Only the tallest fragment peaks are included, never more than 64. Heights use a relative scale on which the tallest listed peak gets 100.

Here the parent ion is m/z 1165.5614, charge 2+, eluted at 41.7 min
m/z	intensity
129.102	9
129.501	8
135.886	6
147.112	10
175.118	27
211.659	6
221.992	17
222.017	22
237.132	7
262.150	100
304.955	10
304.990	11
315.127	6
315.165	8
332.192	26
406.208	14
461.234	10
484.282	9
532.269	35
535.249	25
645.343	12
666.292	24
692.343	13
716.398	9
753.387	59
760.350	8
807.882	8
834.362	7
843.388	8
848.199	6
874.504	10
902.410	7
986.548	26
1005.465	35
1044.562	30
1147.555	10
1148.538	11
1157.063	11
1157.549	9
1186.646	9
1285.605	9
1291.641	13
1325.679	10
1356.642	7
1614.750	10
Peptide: IVDRPGDHDHETLEAIAENAK (prob. 90%)
Modified residues: none
Calculated mass: 2329.1299 Da
Backbone bonds with an ion: 9 of 20
From protein: CCA tRNA nucleotidyltransferase 1, mitochondrial (Trnt1, Q8K1J6)
Precursor neutral mass: 2329.108 Da
Order not shown by the fragments: I1-R4, P5-D7, H8-D9, H10-E14, N19-A20
Interpreted peaks: 753.387 is b7, 532.269 is y5, 1005.465 is b9, 332.192 is y3, 1157.063 is prec-NH3 2+, 1325.679 is y12, 1614.750 is b14, 461.234 is y4, 147.112 is y1, 484.282 is b4, 716.398 is y7, 129.102 is y1-H2O, 315.165 is y3-NH3, 807.882 is b14 2+, 843.388 is b15 2+, 315.127 is internal-AEN

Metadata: Sample organism: Mus musculus. Protease: trypsin. Acquired on Q Exactive HF with HCD.